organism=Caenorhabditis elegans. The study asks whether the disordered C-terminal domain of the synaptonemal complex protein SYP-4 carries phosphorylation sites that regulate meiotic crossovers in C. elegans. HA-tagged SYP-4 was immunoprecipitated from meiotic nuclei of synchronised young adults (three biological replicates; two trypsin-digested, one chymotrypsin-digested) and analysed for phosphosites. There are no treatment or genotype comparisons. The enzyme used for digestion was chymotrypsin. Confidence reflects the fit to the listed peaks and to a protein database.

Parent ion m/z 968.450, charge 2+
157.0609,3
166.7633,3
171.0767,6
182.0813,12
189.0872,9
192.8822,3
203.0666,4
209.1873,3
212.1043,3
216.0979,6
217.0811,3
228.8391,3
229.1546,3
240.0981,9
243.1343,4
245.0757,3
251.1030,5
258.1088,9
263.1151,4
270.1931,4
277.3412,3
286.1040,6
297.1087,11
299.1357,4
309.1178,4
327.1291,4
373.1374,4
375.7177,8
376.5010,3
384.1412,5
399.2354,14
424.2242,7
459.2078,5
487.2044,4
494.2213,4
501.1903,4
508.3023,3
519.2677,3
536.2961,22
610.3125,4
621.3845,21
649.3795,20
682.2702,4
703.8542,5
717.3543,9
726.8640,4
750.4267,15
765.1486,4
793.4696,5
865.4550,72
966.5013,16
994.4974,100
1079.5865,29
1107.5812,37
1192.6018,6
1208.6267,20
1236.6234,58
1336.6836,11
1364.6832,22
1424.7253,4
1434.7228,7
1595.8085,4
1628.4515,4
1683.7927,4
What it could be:
1. RIEHITDEIEQSTSDY (prob. 99%)
Molecular formula: C81H126N22O33
Calculated monoisotopic mass: 1934.8858 Da
Neutral mass: 1934.885 Da
Order taken from the database: R1-I2, S12-T13
What each peak is: ST-H2O internal 171.0767 | y1 182.0813 | ST internal 189.0872 | SD internal 203.0666 | QS internal 216.0979 | TD internal 217.0811 | EQ-H2O internal 240.0981 | IE internal 243.1343 | DE internal 245.0757 | EQ internal 258.1088 | b2 270.1931 | y2 297.1087 | y3 384.1412 | b3 399.2354 | ITDE internal 459.2078 | DEIE internal 487.2044 | a4 508.3023 | b4-NH3 519.2677 | b4 536.2961 | a5 621.3845 | b5 649.3795 | y6-H2O 682.2702 | b12-H2O²⁺ 717.3543 | b6 750.4267 | b7 865.4550 | a8 966.5013 | b8 994.4974 | a9 1079.5865 | b9 1107.5812 | a10 1208.6267 | b10 1236.6234 | a11 1336.6836 | b11 1364.6832